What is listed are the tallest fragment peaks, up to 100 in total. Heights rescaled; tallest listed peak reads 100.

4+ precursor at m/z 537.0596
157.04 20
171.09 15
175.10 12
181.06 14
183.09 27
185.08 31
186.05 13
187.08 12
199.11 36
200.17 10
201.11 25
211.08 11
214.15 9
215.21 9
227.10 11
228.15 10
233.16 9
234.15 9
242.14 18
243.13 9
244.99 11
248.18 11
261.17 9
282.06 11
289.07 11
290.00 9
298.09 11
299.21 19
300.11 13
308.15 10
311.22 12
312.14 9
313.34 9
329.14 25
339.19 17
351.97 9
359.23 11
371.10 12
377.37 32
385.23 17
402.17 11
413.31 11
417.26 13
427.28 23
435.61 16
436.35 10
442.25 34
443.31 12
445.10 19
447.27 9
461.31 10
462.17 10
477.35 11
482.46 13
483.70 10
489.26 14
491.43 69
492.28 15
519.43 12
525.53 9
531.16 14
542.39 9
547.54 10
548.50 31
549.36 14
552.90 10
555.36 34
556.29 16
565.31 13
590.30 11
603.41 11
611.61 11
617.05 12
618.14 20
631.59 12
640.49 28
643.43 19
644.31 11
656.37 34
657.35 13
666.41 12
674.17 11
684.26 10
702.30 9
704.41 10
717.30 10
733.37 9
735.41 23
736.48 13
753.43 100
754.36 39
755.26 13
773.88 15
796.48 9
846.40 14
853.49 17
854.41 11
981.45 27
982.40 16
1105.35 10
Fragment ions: 185.08 [y1]; 242.14 [y2]; 329.14 [y3]; 442.25 [y4]; 555.36 [y5]; 656.37 [y6]; 753.43 [y7]; 377.37 [y7²⁺]; 171.09 [b2]; 308.15 [b3]; 853.49 [b8]; 981.45 [b9]; 491.43 [b9²⁺]; 640.49 [b12²⁺]; 735.41 [y7-H2O]; 443.31 [y4 iso1]; 556.29 [y5 iso1]; 657.35 [y6 iso1]; 736.48 [y7-H2O iso1]; 754.36 [y7 iso1]; 854.41 [b8 iso1]; 982.40 [b9 iso1]
Candidate: GIHHPTPIQIQGIPTILSGR(+10.01)
Estimated probability: 0.99
Competing matches: none close
Monoisotopic mass: 2144.2094 Da; Error: -0.0 ppm; Share of listed intensity explained: 38%; Bond coverage: 12 of 19; Protein: Probable ATP-dependent RNA helicase DDX41 (DDX41, Q9UJV9); Protein positions: 200-219; Organism: Homo sapiens; Order not fixed by the main ion series: G1-I2, H4-I8, I10-G12

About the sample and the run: Species sampled: Homo sapiens. The data come from Orbitrap Fusion. Expect fragment mass errors of up to 0.5 m/z.